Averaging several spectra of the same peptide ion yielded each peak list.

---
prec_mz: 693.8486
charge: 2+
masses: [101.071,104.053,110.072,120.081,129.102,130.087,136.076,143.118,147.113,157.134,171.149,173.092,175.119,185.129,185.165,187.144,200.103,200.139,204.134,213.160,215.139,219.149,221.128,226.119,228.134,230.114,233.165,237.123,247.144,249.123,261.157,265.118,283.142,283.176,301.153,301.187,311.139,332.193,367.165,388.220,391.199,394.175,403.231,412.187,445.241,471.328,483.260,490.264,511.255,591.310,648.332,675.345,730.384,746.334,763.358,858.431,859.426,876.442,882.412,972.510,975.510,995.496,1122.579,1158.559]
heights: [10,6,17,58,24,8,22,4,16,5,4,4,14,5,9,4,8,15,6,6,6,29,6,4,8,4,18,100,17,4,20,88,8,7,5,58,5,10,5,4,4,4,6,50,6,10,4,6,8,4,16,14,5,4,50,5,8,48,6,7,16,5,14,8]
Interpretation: TYFVLN[+0.9840]GTSAANK (99%)
PTMs: deamidation on N6
Formula: C62H95N15O21
Theoretical neutral mass: 1385.6827 Da
Intensity explained: 68%
Cleavages seen: 11 of 12
Protein match: Constitutive ornithine decarboxylase (speC, P21169)
Protein positions: 184-196
Explained peaks: 237.123: a(2), 265.118: b(2), 120.081: immonium F, 412.187: b(3), 763.358: y(8), 876.442: y(9), 219.149: int FV-CO, 129.102: y(1)-H2O, 136.076: immonium Y, 261.157: y(2), 247.144: int FV, 648.332: y(7), 147.113: y(1), 975.510: y(10), 1122.579: y(11), 332.193: y(3), 185.165: int VL-CO, 283.142: int YF-CO, 130.087: y(1)-NH3, 511.255: b(4), 213.160: int VL, 490.264: y(5), 403.231: y(4), 311.139: int YF, 858.431: y(9)-H2O, 483.260: a(4), 746.334: y(8)-NH3, 591.310: y(6), 394.175: b(3)-H2O, 230.114: int SAA

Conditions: This one is from Escherichia coli. Spectra were acquired by HCD fragmentation.